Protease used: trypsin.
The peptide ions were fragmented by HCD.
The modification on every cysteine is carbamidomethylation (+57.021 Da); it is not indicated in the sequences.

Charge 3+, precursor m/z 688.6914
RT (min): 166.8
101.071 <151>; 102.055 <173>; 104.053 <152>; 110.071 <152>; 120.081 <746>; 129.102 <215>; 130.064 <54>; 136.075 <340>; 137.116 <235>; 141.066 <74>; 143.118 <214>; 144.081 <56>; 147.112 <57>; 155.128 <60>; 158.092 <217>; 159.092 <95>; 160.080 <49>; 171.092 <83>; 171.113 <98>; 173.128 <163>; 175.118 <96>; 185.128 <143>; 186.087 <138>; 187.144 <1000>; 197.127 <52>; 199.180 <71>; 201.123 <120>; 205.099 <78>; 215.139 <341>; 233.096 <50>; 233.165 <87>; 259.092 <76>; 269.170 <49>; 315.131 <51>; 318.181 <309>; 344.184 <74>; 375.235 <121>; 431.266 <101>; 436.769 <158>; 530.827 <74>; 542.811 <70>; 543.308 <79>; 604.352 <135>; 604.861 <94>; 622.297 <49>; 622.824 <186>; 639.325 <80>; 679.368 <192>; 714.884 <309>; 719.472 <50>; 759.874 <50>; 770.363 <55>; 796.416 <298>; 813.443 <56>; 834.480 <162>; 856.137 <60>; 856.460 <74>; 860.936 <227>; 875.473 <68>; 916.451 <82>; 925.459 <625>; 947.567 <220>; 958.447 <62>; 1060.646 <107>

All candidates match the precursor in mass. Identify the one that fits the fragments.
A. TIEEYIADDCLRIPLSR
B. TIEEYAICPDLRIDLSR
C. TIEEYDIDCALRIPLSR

TIEEYAICPDLRIDLSR, labeled B.

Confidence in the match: confident, 99%
What each peak is:
m/z 187.144: a2
m/z 925.459: y15²⁺
m/z 215.139: b2
m/z 136.075: Y immonium
m/z 714.884: y12²⁺
m/z 796.416: y13²⁺
m/z 860.936: y14²⁺
m/z 158.092: y1-NH3
m/z 679.368: y11²⁺
m/z 622.824: y10²⁺
m/z 102.055: E immonium
m/z 173.128: int(LS-CO)
m/z 436.769: y7²⁺
m/z 185.128: int(AI)
m/z 375.235: y3
m/z 201.123: int(LS)
m/z 175.118: y1
m/z 916.451: y15-H2O²⁺
m/z 543.308: y9²⁺+i
m/z 259.092: int(EE)
m/z 344.184: b3
m/z 542.811: y9²⁺
m/z 197.127: b2-H2O